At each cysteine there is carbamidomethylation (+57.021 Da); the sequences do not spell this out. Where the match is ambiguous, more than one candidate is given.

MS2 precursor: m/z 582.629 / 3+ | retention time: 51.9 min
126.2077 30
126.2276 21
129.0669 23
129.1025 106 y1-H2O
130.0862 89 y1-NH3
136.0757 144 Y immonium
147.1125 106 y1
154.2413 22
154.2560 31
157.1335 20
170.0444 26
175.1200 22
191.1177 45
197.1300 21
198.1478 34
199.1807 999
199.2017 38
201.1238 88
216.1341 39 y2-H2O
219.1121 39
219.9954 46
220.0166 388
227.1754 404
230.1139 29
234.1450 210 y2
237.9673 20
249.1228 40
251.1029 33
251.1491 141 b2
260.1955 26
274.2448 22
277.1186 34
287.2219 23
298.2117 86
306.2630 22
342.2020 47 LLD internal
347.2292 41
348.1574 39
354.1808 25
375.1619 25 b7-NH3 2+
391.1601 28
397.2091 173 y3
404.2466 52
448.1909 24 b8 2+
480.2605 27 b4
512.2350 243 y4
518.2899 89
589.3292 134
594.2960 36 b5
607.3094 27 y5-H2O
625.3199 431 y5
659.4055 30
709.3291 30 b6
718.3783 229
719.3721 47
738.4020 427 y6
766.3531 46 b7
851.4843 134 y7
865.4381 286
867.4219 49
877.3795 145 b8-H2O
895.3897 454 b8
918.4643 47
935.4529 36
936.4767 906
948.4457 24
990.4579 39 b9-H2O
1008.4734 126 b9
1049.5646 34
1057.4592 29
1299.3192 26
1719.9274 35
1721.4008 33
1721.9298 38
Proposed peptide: LHTQNDGEILLDYSK
Assignment confidence: 0.99
Competing matches: none
Cleavages seen: 12 of 14; Protein match: Glucose-6-phosphate isomerase (Pgi, P52029); Residues: 48-62; Neutral mass: 1744.865 Da; Order not shown by the fragments: L1-H2, T3-Q4

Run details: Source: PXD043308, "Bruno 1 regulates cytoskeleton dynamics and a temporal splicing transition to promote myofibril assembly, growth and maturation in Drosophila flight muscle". The specimen is from Drosophila melanogaster. Sample details: material: flight muscle. The peptides result from digestion with trypsin. Instrument: Q Exactive HF; fragmentation: HCD.